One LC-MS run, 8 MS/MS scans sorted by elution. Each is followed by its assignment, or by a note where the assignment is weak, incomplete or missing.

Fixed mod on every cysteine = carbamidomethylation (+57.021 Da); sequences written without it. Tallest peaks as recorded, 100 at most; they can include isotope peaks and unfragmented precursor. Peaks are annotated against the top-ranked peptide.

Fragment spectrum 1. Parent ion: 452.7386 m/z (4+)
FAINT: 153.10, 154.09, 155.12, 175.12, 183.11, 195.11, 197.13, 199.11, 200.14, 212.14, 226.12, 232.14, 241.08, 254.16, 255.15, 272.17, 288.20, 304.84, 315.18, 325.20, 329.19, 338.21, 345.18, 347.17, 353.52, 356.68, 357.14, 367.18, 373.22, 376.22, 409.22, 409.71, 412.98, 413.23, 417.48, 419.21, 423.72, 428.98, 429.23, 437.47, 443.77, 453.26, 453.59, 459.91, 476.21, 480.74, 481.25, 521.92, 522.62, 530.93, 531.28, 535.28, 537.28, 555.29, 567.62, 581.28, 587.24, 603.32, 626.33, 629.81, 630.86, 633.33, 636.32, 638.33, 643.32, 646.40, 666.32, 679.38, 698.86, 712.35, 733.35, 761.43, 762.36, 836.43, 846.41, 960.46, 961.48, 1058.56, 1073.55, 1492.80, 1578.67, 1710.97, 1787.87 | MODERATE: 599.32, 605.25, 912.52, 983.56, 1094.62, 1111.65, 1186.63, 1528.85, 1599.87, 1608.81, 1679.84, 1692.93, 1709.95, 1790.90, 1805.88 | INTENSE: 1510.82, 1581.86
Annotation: 175.12 = y1 +R | 272.17 = y2 +P | 373.22 = y3 +T | 599.32 = y5 +PE | 1608.81 = y14 | 1679.84 = y15 +A | 200.14 = b2 +KA | 255.15 = y2-NH3 | 836.43 = y8-H3PO4 | 1186.63 = y11-H3PO4 | 712.35 = y12-NH3^2 | 1510.82 = y14-H3PO4 | 1581.86 = y15-H3PO4 | 183.11 = b2-NH3 | 254.16 = b5-NH3^2 | 1111.65 = b11-H3PO4 | 603.32 = precursor^3 | 195.11 = internal-PP | 199.11 = internal-TP | 325.20 = internal-PAR
Putative IDs: {"KAPARPPRPGT[+79.9663]PETPR": 0.95}

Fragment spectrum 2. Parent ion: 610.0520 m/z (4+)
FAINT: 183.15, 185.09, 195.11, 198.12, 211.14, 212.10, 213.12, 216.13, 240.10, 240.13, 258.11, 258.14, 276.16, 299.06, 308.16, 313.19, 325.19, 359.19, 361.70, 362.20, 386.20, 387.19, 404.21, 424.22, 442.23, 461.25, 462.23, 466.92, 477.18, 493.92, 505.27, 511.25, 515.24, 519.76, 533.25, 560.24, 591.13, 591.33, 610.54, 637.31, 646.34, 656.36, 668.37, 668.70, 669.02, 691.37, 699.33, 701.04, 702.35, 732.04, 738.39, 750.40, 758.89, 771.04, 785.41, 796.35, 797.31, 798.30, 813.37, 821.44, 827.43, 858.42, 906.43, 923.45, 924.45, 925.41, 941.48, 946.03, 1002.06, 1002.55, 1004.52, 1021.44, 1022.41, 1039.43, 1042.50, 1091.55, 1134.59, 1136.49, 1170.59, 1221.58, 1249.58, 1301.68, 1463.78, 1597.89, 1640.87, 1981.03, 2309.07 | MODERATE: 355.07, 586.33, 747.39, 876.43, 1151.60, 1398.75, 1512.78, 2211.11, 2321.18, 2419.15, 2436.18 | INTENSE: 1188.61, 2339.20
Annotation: nothing assigned
Putative IDs: no peptide assigned

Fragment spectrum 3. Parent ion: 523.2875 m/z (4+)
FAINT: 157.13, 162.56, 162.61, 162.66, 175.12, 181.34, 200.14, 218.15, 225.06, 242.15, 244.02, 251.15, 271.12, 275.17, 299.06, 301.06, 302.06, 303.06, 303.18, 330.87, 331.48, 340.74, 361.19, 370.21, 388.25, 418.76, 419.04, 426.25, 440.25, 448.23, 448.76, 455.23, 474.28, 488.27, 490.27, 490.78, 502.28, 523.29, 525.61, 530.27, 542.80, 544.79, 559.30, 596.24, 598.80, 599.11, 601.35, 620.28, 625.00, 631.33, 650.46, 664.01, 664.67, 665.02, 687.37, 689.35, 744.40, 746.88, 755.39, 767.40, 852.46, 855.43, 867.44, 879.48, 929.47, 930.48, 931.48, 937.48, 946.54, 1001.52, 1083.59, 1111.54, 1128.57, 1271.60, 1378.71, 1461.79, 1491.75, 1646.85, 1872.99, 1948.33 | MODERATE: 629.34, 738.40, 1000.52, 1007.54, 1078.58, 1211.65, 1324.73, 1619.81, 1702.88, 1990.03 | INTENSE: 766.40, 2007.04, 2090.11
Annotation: nothing assigned
Putative IDs: unidentified

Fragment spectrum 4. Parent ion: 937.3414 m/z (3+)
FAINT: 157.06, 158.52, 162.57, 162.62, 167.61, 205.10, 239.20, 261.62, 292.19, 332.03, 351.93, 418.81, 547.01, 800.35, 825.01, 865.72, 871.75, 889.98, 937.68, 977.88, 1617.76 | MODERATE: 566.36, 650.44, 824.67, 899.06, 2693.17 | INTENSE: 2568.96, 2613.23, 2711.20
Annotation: nothing assigned
Putative IDs: no peptide assigned

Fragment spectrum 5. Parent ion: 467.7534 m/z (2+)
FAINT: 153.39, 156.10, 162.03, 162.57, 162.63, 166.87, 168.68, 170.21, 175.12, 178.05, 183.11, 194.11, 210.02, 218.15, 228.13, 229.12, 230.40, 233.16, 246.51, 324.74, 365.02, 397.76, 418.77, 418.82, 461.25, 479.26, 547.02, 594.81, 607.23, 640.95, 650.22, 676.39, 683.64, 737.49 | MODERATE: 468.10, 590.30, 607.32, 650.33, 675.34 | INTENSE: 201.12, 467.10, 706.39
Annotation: 218.15 = y2 +AK | 479.26 = y4 +NF | 607.32 = y5 +Q | 706.39 = y6 +V | 229.12 = b2 +DI | 590.30 = y5-NH3 | 201.12 = a2 | 228.13 = internal-VQ
Putative IDs: {"DIVQNFAK": 0.70, "another sequence or form": 0.30}

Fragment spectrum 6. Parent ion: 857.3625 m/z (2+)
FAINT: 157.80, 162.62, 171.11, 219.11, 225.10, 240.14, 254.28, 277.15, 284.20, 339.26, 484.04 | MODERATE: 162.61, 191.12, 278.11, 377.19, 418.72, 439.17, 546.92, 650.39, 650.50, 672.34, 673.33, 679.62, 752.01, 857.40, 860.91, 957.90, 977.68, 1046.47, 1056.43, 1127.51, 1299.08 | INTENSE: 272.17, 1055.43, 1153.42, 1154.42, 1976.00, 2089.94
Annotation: 272.17 = y2 +PR | 439.17 = y3 +S[+79.9663] | 1153.42 = y10 | 171.11 = b2 +VA | 284.20 = b3 +L | 1055.43 = y10-H3PO4 | 1056.43 = y10-H3PO4 iso1
Putative IDs: {"VALYNPDQDGSDS[+79.9663]PR": 0.65, "another sequence or form": 0.35}

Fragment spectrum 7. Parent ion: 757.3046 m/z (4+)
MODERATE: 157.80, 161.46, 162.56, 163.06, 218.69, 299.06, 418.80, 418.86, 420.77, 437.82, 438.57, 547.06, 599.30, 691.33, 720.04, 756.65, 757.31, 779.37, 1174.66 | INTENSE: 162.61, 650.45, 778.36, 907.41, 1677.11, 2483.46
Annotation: nothing assigned
Putative IDs: unassigned

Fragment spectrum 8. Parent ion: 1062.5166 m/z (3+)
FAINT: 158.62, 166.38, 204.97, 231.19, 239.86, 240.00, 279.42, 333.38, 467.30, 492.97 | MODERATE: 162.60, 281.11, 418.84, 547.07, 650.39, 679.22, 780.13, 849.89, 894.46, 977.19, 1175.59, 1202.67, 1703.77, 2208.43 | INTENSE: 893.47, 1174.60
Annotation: 893.47 = y7 | 1202.67 = y10 +PVI | 1174.60 = b10 | 1703.77 = b15 | 894.46 = y7 iso1 | 1175.59 = b10 iso1
Putative IDs: {"YPDLSLVKEEPPS[+79.9663]PALS[+79.9663]PVIPMFPVFR": 0.60, "another sequence or form": 0.40}

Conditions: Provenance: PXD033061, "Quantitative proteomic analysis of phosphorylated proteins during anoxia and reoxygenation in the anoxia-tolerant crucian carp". Taxonomy: Carassius carassius. The sample: material: brain; extract: phosphopeptides (TiO2 enrichment). enzyme=trypsin. The data come from Q Exactive.